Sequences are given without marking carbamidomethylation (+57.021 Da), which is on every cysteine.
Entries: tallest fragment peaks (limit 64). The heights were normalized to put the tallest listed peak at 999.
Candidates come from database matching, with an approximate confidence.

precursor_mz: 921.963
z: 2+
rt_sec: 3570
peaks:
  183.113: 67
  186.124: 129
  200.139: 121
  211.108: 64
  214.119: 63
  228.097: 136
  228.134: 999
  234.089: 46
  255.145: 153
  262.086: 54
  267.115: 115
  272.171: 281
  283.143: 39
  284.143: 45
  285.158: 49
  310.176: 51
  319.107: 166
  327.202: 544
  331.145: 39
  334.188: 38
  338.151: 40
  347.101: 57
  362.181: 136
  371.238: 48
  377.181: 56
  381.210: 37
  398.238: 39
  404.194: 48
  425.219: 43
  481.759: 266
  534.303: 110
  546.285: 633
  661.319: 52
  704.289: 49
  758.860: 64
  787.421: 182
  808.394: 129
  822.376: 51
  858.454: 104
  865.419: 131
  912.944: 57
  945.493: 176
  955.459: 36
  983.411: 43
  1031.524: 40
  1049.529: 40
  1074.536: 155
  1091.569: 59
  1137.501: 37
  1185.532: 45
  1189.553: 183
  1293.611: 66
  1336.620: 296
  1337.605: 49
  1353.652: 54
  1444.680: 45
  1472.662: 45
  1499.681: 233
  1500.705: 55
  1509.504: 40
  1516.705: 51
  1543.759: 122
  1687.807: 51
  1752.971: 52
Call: INVYFDESAGGRYVPR - firm
Elemental formula: C83H123N23O25
Monoisotopic mass: 1841.9060 Da
Share of listed intensity explained: 73%
Bonds covered: 9 of 15
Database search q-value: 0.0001
Measured neutral mass: 1841.911 Da
Order taken from the database: F5-D6, S8-R12, P15-R16
Fragment assignments: {"internal-NV-28": 186.124, "a2": 200.139, "b2-17": 211.108, "internal-NV": 214.119, "b2": 228.134, "y2-17": 255.145, "y2": 272.171, "b3-17": 310.176, "b3": 327.202, "y3": 371.238, "internal-NVY": 377.181, "y9^2+": 481.759, "y4": 534.303, "y10^2+": 546.285, "y13^2+": 758.860, "y7-17": 787.421, "y14^2+": 808.394, "y8-17": 858.454, "y15^2+": 865.419, "parent-18^2+": 912.944, "y9-17": 945.493, "y10-17": 1074.536, "y10": 1091.569, "y11-17": 1189.553, "y12-17": 1336.620, "y12": 1353.652, "a13": 1444.680, "b13": 1472.662, "y13-17": 1499.681, "y13": 1516.705}

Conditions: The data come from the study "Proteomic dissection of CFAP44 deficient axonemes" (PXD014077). Sample species: Leishmania mexicana MHOM/GT/2001/U1103. Sample details: strain: MHOM/GT/2001/U1103 Cas9 T7; material: flagellar skeletons (axonemes) of promastigotes; genotype: parental (Cas9 T7); extract: detergent- and salt-insoluble flagellar skeleton fraction. Digestion: trypsin. Run on Q Exactive, fragmented with HCD.